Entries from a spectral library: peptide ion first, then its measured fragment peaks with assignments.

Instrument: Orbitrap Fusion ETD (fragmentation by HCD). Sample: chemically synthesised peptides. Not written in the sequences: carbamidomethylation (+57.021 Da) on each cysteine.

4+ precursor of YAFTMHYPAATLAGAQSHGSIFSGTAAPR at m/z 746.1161
-----
110.071,10 (immonium H)
120.081,25 (immonium F)
129.102,9
136.075,33 (immonium Y)
147.411,9
147.424,4
159.091,4
178.220,9
201.124,5 (internal-SI)
207.112,20 (a2)
226.118,11
235.108,13 (b2)
249.122,8 (internal-FT)
250.118,10
251.105,13
278.113,59
343.206,4 (y3)
349.150,100
380.162,8 (internal-FTM)
398.173,9
451.197,20 (internal-AFTM)
468.225,4
496.217,27
552.249,4
572.318,5 (y6)
579.254,8
580.241,8
597.267,19
600.810,9 (y12^2+)
618.773,14 (b11-H2O^2+)
634.342,5
659.346,16 (y7)
680.290,4
682.429,23
699.348,4 (y14-H2O^2+)
699.852,4 (y14-NH3^2+)
728.293,18
737.371,10
743.875,5 (y15^2+)
751.319,4 (b6)
756.405,4
760.366,4
763.380,13 (y16-H2O^2+)
772.381,54 (y16^2+)
773.371,5
798.895,10 (y17-H2O^2+)
799.395,12 (y17-NH3^2+)
806.423,16 (y8)
807.902,56 (y17^2+)
864.446,11 (y18^2+)
914.387,14 (b7)
914.967,14 (y19^2+)
916.782,4
940.475,4
1025.526,9 (y22-H2O^2+)
1034.535,16 (y22^2+)
1062.516,4
1063.562,17 (y11)
1088.523,5 (b21^2+)
1116.063,4 (y23^2+)
1130.613,12
1153.520,9 (b10)
1236.559,13 (b11-H2O)
1254.554,4 (b11)
-----
Probability correct: 99%

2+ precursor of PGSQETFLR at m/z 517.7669
-----
101.071,3 (immonium Q)
102.055,2 (immonium E)
110.071,20
120.081,16 (immonium F)
127.086,10 (a2)
129.102,11
136.076,14
141.102,2
143.117,3
147.112,6
147.412,3
147.426,2
147.440,3
155.081,31 (b2)
169.096,3
171.113,2
173.091,2
175.119,17 (y1)
178.208,3
183.149,3
201.123,7
211.144,3
212.102,2
213.087,2
217.081,2
223.107,9
240.134,3
242.113,14 (b3)
245.127,3
271.178,2 (y2-NH3)
288.201,3 (y2)
330.204,2
342.177,3 (a4)
346.080,2
352.162,3 (b4-H2O)
352.687,2
370.171,7 (b4)
423.209,2
431.723,2 (y7-H2O^2+)
432.208,2
435.270,9 (y3)
443.761,10
460.236,3 (y8-H2O^2+)
468.761,3
485.785,2
499.209,2 (b5)
499.286,2
500.252,9
508.761,44 (prec-H2O^2+)
536.318,24 (y4)
579.309,2
665.362,33 (y5)
676.373,3
704.364,11
776.389,2 (y6-NH3)
783.394,3
793.421,24 (y6)
803.400,3
863.430,3 (y7-NH3)
880.449,45 (y7)
919.457,4 (y8-H2O)
920.449,6 (y8-NH3)
936.493,4
937.472,100 (y8)
-----
Probability correct: 99%